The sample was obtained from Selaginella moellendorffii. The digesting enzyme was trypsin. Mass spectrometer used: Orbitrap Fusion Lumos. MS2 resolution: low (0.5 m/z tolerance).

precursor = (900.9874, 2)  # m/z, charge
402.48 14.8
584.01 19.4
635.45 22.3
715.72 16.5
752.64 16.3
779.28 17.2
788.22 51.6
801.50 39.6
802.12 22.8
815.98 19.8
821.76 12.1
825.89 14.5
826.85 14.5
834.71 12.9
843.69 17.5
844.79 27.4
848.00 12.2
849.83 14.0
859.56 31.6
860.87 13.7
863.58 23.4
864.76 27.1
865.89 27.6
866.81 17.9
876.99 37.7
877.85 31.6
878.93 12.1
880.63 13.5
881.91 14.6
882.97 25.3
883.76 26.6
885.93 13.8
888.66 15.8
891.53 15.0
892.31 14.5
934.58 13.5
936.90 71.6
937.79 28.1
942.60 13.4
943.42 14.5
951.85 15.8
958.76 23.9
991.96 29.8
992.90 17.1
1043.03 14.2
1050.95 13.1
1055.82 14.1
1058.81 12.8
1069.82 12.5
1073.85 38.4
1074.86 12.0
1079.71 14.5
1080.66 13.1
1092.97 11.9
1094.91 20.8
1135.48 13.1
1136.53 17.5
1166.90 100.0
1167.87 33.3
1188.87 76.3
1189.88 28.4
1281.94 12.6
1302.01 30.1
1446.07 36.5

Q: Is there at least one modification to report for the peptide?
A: No, there is none to report.

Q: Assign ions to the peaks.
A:
ion	m/z
y4	402.48
y7	715.72
y8	844.79
y9	958.76
y10	1073.85
y11	1188.87
y12	1302.01
y14	1446.07
y15²⁺	788.22
b8	843.69
y10-H2O	1055.82
y10 isotope	1074.86
y11 isotope	1189.88

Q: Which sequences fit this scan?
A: LLEGSLDDNESLLAALK - firm, 99%

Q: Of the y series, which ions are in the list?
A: y4, y7, y8, y9, y10, y11, y12, y14 and y15.

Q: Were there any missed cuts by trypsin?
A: Missed cleavages: none.

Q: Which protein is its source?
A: NmrA-like domain-containing protein (SELMODRAFT_172293, D8RKU8), residues 60 to 76.